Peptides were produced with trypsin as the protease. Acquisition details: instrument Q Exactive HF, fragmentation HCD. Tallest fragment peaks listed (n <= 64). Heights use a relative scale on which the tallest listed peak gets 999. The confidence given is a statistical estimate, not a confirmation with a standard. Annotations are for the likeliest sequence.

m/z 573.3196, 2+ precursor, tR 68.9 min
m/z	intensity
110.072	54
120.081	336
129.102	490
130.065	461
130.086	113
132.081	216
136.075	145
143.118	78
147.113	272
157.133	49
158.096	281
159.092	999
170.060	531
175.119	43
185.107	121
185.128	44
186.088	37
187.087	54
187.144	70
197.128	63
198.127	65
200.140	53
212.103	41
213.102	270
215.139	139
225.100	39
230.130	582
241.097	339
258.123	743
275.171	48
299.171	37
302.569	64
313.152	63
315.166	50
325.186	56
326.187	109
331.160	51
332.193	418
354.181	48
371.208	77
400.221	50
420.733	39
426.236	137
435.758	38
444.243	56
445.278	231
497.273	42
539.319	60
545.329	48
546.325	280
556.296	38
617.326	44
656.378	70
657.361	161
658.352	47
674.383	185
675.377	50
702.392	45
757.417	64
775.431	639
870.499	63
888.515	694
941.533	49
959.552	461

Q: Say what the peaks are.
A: {"y1 +K": 147.113, "y2 +Q": 275.171, "y3 +G": 332.193, "y4 +I": 445.278, "y5 +T": 546.325, "y6 +Q": 674.383, "y7 +T": 775.431, "y8 +L": 888.515, "y9 +A": 959.552, "b2 +WA": 258.123, "b3 +L": 371.208, "y1-H2O": 129.102, "y1-NH3": 130.086, "y3-NH3": 315.166, "y6-H2O": 656.378, "y6-NH3": 657.361, "y7-H2O": 757.417, "y8-H2O": 870.499, "y8-H2O++": 435.758, "y9-H2O": 941.533, "a2": 230.130, "internal AL-CO": 157.133, "internal AL": 185.128, "internal GQ": 186.088, "internal LT-CO": 187.144, "internal LT-H2O": 197.128, "internal LT": 215.139, "internal IGQ": 299.171, "internal TQT-H2O": 313.152, "internal TQT": 331.160, "internal QTIG": 400.221, "internal LTQT": 444.243, "imm W": 159.092}

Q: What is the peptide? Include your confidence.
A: WALTQTIGQK (99%)

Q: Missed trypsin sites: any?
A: Zero.